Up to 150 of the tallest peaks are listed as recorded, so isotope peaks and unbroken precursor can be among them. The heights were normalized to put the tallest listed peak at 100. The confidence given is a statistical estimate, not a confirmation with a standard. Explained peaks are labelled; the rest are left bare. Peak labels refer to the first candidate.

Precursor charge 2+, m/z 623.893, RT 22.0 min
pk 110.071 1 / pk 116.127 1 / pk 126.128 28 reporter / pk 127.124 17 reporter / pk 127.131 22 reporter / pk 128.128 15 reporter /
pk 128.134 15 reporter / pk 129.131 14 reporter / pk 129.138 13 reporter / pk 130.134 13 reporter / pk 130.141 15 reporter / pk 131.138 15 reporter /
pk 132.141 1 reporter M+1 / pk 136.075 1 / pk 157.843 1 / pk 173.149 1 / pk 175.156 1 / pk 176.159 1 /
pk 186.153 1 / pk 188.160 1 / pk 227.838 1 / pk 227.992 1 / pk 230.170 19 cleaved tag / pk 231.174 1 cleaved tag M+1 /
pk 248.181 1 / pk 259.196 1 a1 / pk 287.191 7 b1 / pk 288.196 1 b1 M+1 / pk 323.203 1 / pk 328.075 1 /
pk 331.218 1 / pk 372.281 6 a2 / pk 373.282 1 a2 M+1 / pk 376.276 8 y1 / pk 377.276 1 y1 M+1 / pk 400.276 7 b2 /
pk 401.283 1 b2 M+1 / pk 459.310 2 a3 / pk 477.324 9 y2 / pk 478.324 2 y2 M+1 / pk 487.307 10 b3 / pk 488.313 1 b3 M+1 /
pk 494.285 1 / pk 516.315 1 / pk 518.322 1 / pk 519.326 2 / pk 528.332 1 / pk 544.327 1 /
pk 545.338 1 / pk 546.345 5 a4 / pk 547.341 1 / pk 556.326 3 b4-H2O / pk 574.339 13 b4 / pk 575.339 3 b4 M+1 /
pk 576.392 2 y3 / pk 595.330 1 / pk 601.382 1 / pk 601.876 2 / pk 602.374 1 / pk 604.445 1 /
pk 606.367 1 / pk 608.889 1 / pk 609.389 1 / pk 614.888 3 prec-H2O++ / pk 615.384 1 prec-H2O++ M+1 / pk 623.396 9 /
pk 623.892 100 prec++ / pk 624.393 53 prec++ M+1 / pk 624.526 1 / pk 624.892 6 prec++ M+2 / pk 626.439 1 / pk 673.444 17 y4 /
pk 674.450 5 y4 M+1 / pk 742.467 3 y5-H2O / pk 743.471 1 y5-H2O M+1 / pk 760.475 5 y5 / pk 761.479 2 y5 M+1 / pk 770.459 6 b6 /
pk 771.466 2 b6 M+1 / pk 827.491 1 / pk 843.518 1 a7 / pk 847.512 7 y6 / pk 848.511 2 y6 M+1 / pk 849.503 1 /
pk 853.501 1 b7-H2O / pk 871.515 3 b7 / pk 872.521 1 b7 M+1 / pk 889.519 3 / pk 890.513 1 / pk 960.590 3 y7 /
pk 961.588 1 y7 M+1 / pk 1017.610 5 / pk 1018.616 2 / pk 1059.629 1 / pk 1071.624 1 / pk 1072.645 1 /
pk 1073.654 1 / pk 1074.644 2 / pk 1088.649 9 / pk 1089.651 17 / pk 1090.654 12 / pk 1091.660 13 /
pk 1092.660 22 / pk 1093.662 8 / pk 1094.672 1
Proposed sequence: [TMT6plex]-GLSSPVTK[TMT6plex]
Estimated confidence: 0.99
Modified residues: a TMT 6/10/11-plex tag on the N-terminus and a TMT 6/10/11-plex tag on K8
Chemical formula: C50[13C]8H101N11[15N]2O16
Calculated monoisotopic mass: 1245.7698 Da
Matched intensity: 78%
Cleavages seen: 7 of 7
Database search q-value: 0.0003
Measured neutral mass: 1245.771 Da
Residues whose order the peaks leave open: none

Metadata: The sample under study is from Homo sapiens. Sample conditions: material: vitreous humor. Cleavage enzyme: trypsin. The peptide ions were fragmented by HCD; the mass spectrometer was Orbitrap Exploris 480.